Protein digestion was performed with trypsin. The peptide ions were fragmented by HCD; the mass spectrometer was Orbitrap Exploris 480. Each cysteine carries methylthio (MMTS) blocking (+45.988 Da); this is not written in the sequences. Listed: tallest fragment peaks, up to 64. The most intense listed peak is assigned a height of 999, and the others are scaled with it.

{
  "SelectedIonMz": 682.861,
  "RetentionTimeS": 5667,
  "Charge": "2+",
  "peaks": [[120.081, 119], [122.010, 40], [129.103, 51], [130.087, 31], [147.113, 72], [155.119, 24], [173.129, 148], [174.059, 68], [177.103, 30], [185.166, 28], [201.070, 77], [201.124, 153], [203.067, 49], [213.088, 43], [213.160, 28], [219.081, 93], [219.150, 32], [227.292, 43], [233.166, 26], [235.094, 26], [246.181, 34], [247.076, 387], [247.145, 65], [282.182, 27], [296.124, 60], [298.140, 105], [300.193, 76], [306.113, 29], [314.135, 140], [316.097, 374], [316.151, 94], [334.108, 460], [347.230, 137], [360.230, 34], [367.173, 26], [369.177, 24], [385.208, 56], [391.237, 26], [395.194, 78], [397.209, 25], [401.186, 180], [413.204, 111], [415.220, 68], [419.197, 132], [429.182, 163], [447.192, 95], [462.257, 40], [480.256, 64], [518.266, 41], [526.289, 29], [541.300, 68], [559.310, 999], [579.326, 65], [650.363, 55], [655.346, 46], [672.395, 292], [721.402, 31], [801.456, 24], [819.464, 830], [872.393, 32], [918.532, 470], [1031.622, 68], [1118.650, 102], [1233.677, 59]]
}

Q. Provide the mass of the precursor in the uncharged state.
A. 1363.707 Da, calculated as (m/z − 1.00728) × 2.

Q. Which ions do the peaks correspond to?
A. y1 (147.11) | y2 (246.18) | y3 (347.23) | y4 (462.26) | y5 (559.31) | y6 (672.40) | y7 (819.46) | y8 (918.53) | y9 (1031.62) | y10 (1118.65) | y11 (1233.68) | b2 (247.08) | b3 (334.11) | b4 (447.19) | y1-H2O (129.10) | y1-NH3 (130.09) | y5-H2O (541.30) | y7-H2O (801.46) | b3-H2O (316.10) | b4-H2O (429.18) | a2 (219.08) | a3 (306.11) | a4 (419.20) | internal-SL-CO (173.13) | internal-LV-CO (185.17) | internal-SL (201.12) | internal-DS (203.07) | internal-PD (213.09) | internal-LV (213.16) | internal-VF-CO (219.15) | internal-VF (247.15) | internal-SLV-H2O (282.18) | internal-PDT-H2O (296.12) | internal-DSL-H2O (298.14) | internal-SLV (300.19) | internal-PDT (314.14) | internal-DSL (316.15) | internal-LVF (360.23) | internal-PDTV (413.20) | internal-DSLV (415.22) | imm. F (120.08)

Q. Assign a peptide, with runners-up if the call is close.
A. MDSLVFLPDTVK (prob. 99%)

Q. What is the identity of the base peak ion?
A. mz=559.310; ion=y5; description=the last 5 residues (PDTVK), charge 1+

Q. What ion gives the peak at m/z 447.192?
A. mz=447.192; ion=b4; description=the first 4 residues (MDSL), charge 1+

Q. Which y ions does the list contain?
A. y1, y2, y3, y4, y5, y6, y7, y8, y9, y10 and y11.

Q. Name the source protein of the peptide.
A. G patch domain-containing protein TGH (TGH, Q8GXN9), residues 671 to 682.